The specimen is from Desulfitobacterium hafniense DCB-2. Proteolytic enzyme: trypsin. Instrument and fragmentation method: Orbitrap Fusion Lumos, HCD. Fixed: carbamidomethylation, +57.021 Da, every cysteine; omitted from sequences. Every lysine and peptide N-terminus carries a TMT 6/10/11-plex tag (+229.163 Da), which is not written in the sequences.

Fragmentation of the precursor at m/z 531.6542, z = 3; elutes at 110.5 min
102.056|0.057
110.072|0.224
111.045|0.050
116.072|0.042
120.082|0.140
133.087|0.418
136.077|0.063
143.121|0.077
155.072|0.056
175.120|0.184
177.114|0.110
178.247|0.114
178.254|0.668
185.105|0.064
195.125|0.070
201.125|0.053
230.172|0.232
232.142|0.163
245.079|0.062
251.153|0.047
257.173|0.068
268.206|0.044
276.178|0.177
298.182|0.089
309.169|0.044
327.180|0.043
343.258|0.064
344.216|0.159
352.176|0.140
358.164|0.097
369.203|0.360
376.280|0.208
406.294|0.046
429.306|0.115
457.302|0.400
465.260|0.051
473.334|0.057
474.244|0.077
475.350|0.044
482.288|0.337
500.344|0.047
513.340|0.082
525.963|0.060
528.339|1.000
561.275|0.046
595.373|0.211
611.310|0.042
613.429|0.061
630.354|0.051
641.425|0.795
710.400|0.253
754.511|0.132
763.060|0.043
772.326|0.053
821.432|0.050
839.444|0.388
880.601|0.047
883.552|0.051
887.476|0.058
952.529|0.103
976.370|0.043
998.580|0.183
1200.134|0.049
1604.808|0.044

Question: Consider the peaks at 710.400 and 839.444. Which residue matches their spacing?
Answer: The step is 129.044; glutamate (E) has residue mass 129.043 and matches it.

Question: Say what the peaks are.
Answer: {"imm(E)": 102.056, "imm(H)": 110.072, "y1+": 175.120, "y3++": 185.105, "tag ion": 230.172, "y2+": 232.142, "int. ED": 245.079, "int. IH": 251.153, "b1+": 344.216, "y3-NH3+": 352.176, "int. IED": 358.164, "y3+": 369.203, "a2+": 429.306, "b2+": 457.302, "y4-NH3+": 465.260, "y4+": 482.288, "a3+": 500.344, "b3+": 528.339, "y5+": 595.373, "a4+": 613.429, "b4+": 641.425, "y6+": 710.400, "b5+": 754.511, "y7-H2O+": 821.432, "y7+": 839.444, "b6+": 883.552, "y8+": 952.529, "b7+": 998.580}

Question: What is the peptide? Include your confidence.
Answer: NLALIEDIIHGR (prob. 0.99)

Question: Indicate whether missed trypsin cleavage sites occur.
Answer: No missed sites.

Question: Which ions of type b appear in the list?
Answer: b1, b2, b3, b4, b5, b6 and b7.

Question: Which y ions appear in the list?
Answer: y1, y2, y3, y4, y5, y6, y7 and y8.

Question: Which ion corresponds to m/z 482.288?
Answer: m/z 482.288 represents y4+, namely the last 4 residues (IHGR), charge 1+.